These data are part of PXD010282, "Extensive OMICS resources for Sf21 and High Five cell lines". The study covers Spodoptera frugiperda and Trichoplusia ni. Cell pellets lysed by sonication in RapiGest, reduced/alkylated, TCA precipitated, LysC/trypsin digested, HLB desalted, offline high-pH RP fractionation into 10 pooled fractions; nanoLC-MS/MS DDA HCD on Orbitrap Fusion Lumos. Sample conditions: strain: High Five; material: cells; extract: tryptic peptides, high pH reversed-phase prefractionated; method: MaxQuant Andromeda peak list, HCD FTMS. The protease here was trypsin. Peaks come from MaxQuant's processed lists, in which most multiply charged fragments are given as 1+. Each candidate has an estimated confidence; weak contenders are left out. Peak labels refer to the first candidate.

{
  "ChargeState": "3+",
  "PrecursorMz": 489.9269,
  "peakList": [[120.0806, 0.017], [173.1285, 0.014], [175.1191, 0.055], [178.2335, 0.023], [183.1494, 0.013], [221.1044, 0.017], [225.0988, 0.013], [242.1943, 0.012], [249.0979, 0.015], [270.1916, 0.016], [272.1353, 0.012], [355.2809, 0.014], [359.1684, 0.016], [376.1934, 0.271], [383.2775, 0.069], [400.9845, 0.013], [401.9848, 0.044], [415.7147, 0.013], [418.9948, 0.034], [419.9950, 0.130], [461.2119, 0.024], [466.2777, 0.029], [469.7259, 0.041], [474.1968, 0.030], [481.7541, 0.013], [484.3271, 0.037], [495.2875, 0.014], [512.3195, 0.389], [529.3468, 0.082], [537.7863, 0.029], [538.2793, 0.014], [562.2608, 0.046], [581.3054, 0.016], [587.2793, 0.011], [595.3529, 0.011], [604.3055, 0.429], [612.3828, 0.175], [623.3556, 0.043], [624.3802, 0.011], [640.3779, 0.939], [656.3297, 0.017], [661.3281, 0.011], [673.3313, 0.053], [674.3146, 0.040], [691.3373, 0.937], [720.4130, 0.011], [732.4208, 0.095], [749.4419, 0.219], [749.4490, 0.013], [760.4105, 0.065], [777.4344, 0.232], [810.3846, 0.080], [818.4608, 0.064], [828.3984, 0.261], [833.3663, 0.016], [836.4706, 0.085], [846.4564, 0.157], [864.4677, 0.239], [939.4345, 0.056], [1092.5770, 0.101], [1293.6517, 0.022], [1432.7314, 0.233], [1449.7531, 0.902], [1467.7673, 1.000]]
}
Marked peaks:
- y1 +R, 175.1191
- y3 +SN, 376.1934
- y5 +LD, 604.3055
- y6 +S, 691.3373
- y7 +H, 828.3984
- y11^2+, 656.3297
- b2 +RI, 270.1916
- b3 +I, 383.2775
- b4 +E, 512.3195
- b5 +Q, 640.3779
- b6 +H, 777.4344
- b7 +S, 864.4677
- b9 +LD, 1092.5770
- b11 +SN, 1293.6517
- y2-NH3, 272.1353
- y3-NH3, 359.1684
- y4-NH3, 474.1968
- y5-NH3, 587.2793
- y6-H2O, 673.3313
- y6-NH3, 674.3146
- y7-H2O, 810.3846
- y8-NH3, 939.4345
- y8-H2O^2+, 469.7259
- b4-NH3, 495.2875
- b5-NH3, 623.3556
- b6-NH3, 760.4105
- b7-H2O, 846.4564
- b9-H2O^2+, 537.7863
- b9-NH3^2+, 538.2793
- b10-H2O^2+, 581.3054
- a2, 242.1943
- a3, 355.2809
- a4, 484.3271
- a5, 612.3828
- a6, 749.4419
- a7, 836.4706
- parent, 1467.7673
- int(HS), 225.0988
Best hit: RIIEQHSLDSNR
Confidence in the match: secure
Theoretical neutral mass: 1466.7590 Da | Error: -0.1 ppm | Share of listed intensity explained: 77% | Bonds covered: 9 of 11 | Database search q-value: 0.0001 | Source protein: Uncharacterized protein LOC113495594 (LOC113495594, A0A7E5VPG3) | Residues: 197-208